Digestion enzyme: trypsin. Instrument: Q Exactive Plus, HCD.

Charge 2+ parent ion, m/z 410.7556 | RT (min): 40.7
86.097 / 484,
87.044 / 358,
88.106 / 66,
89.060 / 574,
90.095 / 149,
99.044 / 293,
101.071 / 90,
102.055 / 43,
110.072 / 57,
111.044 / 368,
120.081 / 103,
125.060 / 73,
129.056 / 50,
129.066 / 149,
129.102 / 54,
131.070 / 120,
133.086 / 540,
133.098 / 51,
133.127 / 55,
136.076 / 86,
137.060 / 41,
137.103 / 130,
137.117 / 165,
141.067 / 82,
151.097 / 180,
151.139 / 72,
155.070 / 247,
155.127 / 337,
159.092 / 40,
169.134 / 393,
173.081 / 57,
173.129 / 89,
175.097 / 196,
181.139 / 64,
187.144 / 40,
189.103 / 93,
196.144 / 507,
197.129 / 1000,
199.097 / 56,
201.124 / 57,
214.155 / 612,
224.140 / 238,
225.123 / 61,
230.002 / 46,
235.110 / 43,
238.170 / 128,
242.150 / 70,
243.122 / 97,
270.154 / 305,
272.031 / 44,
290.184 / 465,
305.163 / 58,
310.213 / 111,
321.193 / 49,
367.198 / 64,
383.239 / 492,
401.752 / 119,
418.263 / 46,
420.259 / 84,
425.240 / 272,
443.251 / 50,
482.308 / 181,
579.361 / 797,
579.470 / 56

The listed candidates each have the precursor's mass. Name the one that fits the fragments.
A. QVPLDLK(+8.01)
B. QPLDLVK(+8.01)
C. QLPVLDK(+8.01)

Answer C: QLPVLDK(+8.01). Matched b and y ions: 2 for A, 2 for B and 7 for C.

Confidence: 99%
Explained peaks: 579.361 = y5+, 214.155 = a2+, 383.239 = y3+, 86.097 = immonium L/I, 290.184 = y5++, 155.127 = y1+, 270.154 = y2+, 425.240 = internal PVLD, 224.140 = b2-H2O+, 482.308 = y4+, 137.117 = y1-H2O+, 401.752 = precursor-H2O++, 310.213 = internal LPV, 101.071 = a1+, 420.259 = b4-H2O+, 242.150 = b2+, 225.123 = b2-NH3+, 321.193 = b3-H2O+